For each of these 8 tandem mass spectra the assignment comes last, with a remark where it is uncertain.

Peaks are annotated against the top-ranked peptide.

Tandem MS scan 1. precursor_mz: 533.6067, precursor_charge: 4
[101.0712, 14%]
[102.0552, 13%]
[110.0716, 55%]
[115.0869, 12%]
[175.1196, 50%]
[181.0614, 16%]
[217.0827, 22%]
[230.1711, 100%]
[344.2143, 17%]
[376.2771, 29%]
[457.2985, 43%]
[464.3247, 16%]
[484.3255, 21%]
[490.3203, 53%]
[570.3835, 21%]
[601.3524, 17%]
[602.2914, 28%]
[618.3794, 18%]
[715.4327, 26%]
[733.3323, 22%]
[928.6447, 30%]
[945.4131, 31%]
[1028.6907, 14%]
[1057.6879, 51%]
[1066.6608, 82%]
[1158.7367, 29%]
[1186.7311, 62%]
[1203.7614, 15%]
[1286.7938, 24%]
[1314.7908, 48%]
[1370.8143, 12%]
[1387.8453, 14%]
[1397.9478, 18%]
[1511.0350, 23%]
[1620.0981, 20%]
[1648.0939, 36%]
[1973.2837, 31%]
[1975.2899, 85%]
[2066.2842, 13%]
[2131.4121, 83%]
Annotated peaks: y1 +R 175.12, y4 +PLV 484.33, b7 1397.95, b8 +I 1511.04, b9 +H 1648.09, a9 1620.10, parent 2131.41, immonium H 110.07, cleaved tag 230.17
Likeliest peptide: (tmt)-AAK(tmt)TPLK(tmt)IHPLVR
Match confidence: favoured, 75%

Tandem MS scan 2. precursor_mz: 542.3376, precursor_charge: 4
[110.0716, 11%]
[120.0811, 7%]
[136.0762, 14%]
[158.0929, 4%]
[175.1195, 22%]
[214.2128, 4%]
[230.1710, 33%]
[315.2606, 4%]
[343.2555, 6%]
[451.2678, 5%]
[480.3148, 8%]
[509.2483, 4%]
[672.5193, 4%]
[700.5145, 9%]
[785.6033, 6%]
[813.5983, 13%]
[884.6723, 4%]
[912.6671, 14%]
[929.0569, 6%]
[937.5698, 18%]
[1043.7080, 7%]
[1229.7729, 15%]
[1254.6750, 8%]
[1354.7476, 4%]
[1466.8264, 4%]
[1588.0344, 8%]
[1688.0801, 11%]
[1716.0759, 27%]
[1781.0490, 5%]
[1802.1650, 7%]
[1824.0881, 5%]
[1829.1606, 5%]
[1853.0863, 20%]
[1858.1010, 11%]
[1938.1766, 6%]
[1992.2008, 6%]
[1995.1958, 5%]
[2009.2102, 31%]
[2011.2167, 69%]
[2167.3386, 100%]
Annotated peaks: y1 +R 175.12, y3 +LY 451.27, y5 +K(tmt)E 937.57, y8 +MAD 1254.68, y10 +LV 1466.83, y11 +K(tmt) 1824.09, b1 +(tmt)-L 343.26, b2 +K(tmt) 700.51, b3 +L 813.60, b4 +V 912.67, b5 +M 1043.71, b7 +AD 1229.77, b9 +K(tmt)E 1716.08, b10 +L 1829.16, y1-NH3 158.09, a1 315.26, a2 672.52, a3 785.60, a4 884.67, a9 1688.08, immonium Y 136.08, cleaved tag 230.17
Likeliest peptide: (tmt)-LK(tmt)LVMADK(tmt)ELYR
Match confidence: secure, 99%
Stretches of unproven order: A6-D7, K8-E9

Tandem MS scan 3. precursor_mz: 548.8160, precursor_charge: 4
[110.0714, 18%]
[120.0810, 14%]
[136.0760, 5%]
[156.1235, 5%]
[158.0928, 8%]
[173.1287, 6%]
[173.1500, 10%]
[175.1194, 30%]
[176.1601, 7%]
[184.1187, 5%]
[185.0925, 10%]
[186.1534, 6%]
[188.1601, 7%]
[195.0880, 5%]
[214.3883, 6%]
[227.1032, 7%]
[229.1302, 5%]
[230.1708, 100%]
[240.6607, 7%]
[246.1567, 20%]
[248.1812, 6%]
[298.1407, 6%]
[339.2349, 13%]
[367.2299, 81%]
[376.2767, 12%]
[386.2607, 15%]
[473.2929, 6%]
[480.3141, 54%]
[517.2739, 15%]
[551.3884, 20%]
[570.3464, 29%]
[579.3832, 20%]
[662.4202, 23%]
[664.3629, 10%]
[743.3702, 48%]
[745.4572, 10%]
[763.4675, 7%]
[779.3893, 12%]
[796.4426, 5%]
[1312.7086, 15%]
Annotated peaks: y1 +R 175.12, y2 +A 246.16, y5 +AAE 517.27, y7 +PE 743.37, y10 +PK(tmt)D 1312.71, b1 +(tmt)-H 367.23, b1²⁺ 184.12, b2 +L 480.31, b2²⁺ 240.66, b3 +V 579.38, y1-NH3 158.09, y2-NH3 229.13, b4-H2O 662.42, b5-H2O 763.47, a1 339.23, a3 551.39, internal-PE 227.10, internal-PEA 298.14, internal-K(tmt)D 473.29, internal-PK(tmt)D 570.35, internal-PK(tmt)DPE 796.44, immonium H 110.07, cleaved tag 230.17
Likeliest peptide: (tmt)-HLVTTVPK(tmt)DPEAAEAR
Match confidence: secure, 99%
Stretches of unproven order: T4-V6, P7-D9, P10-E11, A12-E14

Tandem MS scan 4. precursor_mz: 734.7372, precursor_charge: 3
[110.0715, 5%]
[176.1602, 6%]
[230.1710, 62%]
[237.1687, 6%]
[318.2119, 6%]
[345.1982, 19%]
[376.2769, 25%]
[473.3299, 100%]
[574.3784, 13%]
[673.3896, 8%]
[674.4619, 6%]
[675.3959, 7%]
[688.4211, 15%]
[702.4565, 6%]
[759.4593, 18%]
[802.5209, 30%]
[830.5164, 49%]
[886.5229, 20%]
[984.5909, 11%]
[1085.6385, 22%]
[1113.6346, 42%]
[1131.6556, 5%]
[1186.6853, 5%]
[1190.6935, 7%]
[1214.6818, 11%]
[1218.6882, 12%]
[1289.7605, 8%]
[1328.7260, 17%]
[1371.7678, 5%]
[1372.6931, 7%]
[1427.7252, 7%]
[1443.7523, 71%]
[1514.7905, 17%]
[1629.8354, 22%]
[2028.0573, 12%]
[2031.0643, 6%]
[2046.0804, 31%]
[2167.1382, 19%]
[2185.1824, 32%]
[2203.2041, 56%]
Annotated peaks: y1 +K(tmt) 376.28, y2 +P 473.33, y2²⁺ 237.17, y3 +T 574.38, y4 +N 688.42, y5 +A 759.46, y11 1372.69, b1 +(tmt)-D 345.20, b2 +K(tmt) 702.46, b3 +Q 830.52, b5 +PG 984.59, b6 +E 1113.63, b7 +T 1214.68, b8 +N 1328.73, b9 +D 1443.75, b10 +A 1514.79, a2 674.46, a3 802.52, a6 1085.64, a7 1186.69, cleaved tag 230.17
Likeliest peptide: (tmt)-DK(tmt)QPGETNDANTPK(tmt)
Match confidence: secure, 99%
Stretches of unproven order: P4-G5

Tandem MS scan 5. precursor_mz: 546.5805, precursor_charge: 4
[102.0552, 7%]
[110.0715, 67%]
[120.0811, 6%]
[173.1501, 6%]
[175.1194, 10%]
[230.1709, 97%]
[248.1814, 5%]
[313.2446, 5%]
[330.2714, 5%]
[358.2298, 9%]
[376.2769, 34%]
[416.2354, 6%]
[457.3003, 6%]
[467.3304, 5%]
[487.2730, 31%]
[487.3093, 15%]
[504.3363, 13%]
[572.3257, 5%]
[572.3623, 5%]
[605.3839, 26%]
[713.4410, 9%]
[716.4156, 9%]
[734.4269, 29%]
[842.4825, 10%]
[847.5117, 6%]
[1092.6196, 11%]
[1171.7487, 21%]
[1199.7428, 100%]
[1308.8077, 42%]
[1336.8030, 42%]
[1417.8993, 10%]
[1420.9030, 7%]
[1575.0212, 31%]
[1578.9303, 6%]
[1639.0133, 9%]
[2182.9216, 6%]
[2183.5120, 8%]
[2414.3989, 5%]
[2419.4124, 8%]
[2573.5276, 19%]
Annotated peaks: y1 +K(tmt) 376.28, y2 +Q 504.34, y3 +T 605.38, y4 +E 734.43, y5 +I 847.51, b1 +(tmt)-Q 358.23, b2 +E 487.27, b4 +IL 713.44, b5 +E 842.48, b6 +K(tmt) 1199.74, b7 +H 1336.80, b9 +IE 1578.93, y2-NH3 487.31, y4-H2O 716.42, a3 572.36, a6 1171.75, a7 1308.81, immonium E 102.06, immonium H 110.07, cleaved tag 230.17
Likeliest peptide: (tmt)-QEILEK(tmt)HIETQK(tmt)
Match confidence: secure, 99%
Stretches of unproven order: none

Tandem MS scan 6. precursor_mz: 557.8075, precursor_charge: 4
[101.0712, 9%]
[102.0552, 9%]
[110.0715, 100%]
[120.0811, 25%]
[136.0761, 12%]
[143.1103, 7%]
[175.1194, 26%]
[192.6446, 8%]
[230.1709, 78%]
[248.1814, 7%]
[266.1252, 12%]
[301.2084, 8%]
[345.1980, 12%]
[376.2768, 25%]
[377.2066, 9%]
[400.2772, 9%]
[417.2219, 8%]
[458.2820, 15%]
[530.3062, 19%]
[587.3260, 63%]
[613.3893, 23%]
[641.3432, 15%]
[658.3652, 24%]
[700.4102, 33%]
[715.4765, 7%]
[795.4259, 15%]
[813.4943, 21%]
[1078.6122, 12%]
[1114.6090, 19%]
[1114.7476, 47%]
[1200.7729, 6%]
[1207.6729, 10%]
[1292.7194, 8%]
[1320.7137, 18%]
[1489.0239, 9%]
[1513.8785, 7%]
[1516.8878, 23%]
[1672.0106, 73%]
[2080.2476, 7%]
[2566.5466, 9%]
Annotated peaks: y1 +R 175.12, y3 +QN 417.22, y4 +L 530.31, y5 +Q 658.37, y6 +H 795.43, b1 +(tmt)-D 345.20, b2 +L 458.28, b3 +E 587.33, b4 +I 700.41, b5 +L 813.49, b7 +HQ 1078.61, b9 +QN 1320.71, y5-NH3 641.34, a9 1292.72, parent²⁺ 1114.61, internal-HQ 266.13, immonium Q 101.07, immonium E 102.06, immonium H 110.07, cleaved tag 230.17
Likeliest peptide: (tmt)-DLEILHQQNIHQLQNR
Match confidence: secure, 99%
Stretches of unproven order: H6-Q7, Q8-N9, Q14-N15

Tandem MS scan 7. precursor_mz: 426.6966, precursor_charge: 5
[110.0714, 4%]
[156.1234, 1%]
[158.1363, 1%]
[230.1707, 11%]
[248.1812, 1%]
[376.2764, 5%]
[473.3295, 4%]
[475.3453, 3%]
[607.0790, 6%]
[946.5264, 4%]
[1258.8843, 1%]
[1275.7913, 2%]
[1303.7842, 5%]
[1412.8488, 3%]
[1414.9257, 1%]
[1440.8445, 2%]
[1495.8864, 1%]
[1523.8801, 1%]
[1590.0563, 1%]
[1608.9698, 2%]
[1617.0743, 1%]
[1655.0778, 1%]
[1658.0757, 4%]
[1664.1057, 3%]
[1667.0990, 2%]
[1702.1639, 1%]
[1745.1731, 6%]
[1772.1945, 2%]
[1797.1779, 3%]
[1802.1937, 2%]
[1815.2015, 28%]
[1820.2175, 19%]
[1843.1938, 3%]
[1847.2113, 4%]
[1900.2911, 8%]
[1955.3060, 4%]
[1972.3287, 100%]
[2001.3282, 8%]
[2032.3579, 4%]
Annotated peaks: y1 +K(tmt) 376.28, y2 +P 473.33, y5 +AK(tmt)K(tmt) 1258.88, cleaved tag 230.17
Likeliest peptide: (tmt)-GNLK(tmt)AK(tmt)K(tmt)PK(tmt)
Match confidence: probable, 90%
Stretches of unproven order: G1-K4, A5-K7

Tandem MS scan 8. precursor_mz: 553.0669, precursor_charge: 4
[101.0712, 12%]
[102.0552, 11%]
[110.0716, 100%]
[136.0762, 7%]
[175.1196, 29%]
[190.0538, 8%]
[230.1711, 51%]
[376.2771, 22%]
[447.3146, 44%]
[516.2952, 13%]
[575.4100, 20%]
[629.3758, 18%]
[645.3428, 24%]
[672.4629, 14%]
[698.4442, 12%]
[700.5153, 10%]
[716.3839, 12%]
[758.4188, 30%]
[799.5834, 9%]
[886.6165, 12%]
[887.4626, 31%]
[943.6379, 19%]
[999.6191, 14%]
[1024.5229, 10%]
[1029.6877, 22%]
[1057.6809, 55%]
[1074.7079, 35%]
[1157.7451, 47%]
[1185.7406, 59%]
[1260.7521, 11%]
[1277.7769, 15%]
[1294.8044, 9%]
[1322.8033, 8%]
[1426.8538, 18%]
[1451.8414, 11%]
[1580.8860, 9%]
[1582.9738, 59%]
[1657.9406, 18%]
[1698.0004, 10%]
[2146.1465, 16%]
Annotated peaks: y1 +R 175.12, y4 +QNV 516.30, y5 +L 629.38, y6 +E 758.42, y7 +E 887.46, y8 +H 1024.52, b2 +(tmt)-LK(tmt) 700.52, b3 +V 799.58, b4 +S 886.62, b5 +G 943.64, b6 +N 1057.68, b7 +Q 1185.74, b8 +H 1322.80, b9 +E 1451.84, b10 +E 1580.89, a6 1029.69, a7 1157.75, a8 1294.80, immonium Q 101.07, immonium E 102.06, immonium H 110.07, cleaved tag 230.17
Likeliest peptide: (tmt)-LK(tmt)VSGNQHEELQNVR
Match confidence: secure, 99%
Stretches of unproven order: L1-K2, Q12-V14

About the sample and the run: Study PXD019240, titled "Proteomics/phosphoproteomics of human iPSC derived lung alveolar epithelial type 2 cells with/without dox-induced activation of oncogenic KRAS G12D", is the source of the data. This sample is of Homo sapiens origin. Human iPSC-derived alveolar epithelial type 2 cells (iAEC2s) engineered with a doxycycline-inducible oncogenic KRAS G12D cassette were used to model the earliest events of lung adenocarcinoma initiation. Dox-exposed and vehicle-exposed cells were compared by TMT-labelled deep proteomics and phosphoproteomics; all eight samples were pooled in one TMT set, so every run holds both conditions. The sample was digested using trypsin. Spectra from Q Exactive HF-X. Fragment peaks have been charge-reduced to 1+ wherever their charge could be determined.